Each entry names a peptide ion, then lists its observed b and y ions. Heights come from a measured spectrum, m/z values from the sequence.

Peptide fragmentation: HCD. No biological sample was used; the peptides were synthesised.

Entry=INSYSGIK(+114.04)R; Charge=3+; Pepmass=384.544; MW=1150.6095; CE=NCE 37
m/z	Intensität	Zuordnung
175.119	50	y1
228.134	10	b2
265.674	3	y3++
315.166	4	b3
417.257	32	y2
530.341	27	y3
587.362	40	y4
674.394	100	y5
837.458	24	y6
924.490	8	y7

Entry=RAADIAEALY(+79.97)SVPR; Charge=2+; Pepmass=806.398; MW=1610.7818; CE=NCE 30
m/z	Intensität	Zuordnung
175.119	16	y1
228.146	10	b2
272.172	64	y2
299.183	3	b3
371.240	6	y3
414.210	100	b4
456.251	3	b9++
458.272	7	y4
527.294	11	b5
598.331	12	b6
701.302	7	y5
727.373	29	b7
798.410	45	b8
814.386	10	y6
885.423	31	y7
911.495	11	b9
1014.466	7	y8
1085.503	16	y9
1154.524	4	b10
1198.587	81	y10
1241.556	8	b11
1313.614	12	y11
1340.625	35	b12
1384.651	11	y12
1437.677	7	b13
1455.688	9	y13

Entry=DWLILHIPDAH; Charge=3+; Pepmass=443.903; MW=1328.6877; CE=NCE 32
m/z	Intensität	Zuordnung
156.077	54	y1
220.100	1	y4++
227.114	48	y2
302.114	35	b2
342.141	6	y3
345.172	37	y6++
401.714	26	y7++
415.198	5	b3
439.194	100	y4
458.256	9	y8++
514.798	17	y9++
528.282	3	b4
552.278	32	y5
689.337	14	y6
778.425	1	b6
802.421	9	y7

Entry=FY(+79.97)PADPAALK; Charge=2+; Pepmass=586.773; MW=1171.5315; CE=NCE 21
m/z	Intensität	Zuordnung
147.113	2	y1
260.197	2	y2
331.234	1	y3
391.105	92	b2
391.724	7	y8++
499.324	34	y5
513.239	5	y9++
614.351	4	y6
674.222	26	b5
685.388	3	y7
782.441	100	y8
913.349	3	b8
1025.470	2	y9
1026.433	3	b9

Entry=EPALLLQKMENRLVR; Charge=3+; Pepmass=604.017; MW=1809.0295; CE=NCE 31
m/z	Intensität	Zuordnung
175.119	11	y1
298.140	2	b3
329.211	15	y5++
387.271	4	y3
393.733	2	y6++
459.253	8	y7++
523.300	17	y8++
524.308	4	b5
587.330	45	y9++
643.872	100	y10++
700.414	74	y11++
756.956	15	y12++
792.474	26	y13++

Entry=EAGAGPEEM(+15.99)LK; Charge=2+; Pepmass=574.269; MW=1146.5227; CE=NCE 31
m/z	Intensität	Zuordnung
147.113	9	y1
201.087	12	b2
258.108	20	b3
260.197	5	y2
329.146	5	b4
381.689	59	y6++
407.232	12	y3
410.199	40	y7++
445.718	4	y8++
474.229	3	y9++
509.747	1	y10++
536.275	18	y4
665.317	17	y5
762.370	65	y6
819.392	100	y7
890.429	11	y8
947.450	33	y9
1018.487	1	y10

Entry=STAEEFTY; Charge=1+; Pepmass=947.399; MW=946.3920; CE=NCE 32
m/z	Intensität	Zuordnung
182.081	20	y1
189.087	27	b2
260.124	38	b3
283.129	68	y2
389.167	100	b4
430.197	9	y3
518.209	66	b5
665.278	11	b6
766.325	8	b7

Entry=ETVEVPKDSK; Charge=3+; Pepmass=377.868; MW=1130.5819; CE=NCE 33
m/z	Intensität	Zuordnung
147.113	10	y1
231.098	1	b2
234.145	43	y2
287.663	27	y5++
330.166	3	b3
337.198	6	y6++
349.172	20	y3
401.719	4	y7++
451.253	3	y8++
477.267	14	y4
574.320	100	y5
673.388	15	y6
802.430	9	y7

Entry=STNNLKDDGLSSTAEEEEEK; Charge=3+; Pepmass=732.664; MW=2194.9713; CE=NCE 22
m/z	Intensität	Zuordnung
147.113	6	y1
189.087	14	b2
276.155	6	y2
405.198	6	y3
417.173	4	b4
482.709	16	y8++
526.225	15	y9++
529.759	27	b10++
530.257	31	b5
534.241	12	y4
569.741	38	y10++
573.275	40	b11++
616.791	6	b12++
663.283	28	y5
667.315	16	b13++
767.355	14	b15++
792.326	81	y6
831.876	6	b16++
833.868	9	y15++
863.363	100	y7
945.427	26	b9
947.432	14	y17++
964.411	43	y8
1004.453	17	y18++
1051.443	38	y9
1058.511	46	b10
1138.475	38	y10
1145.543	16	b11
1232.575	4	b12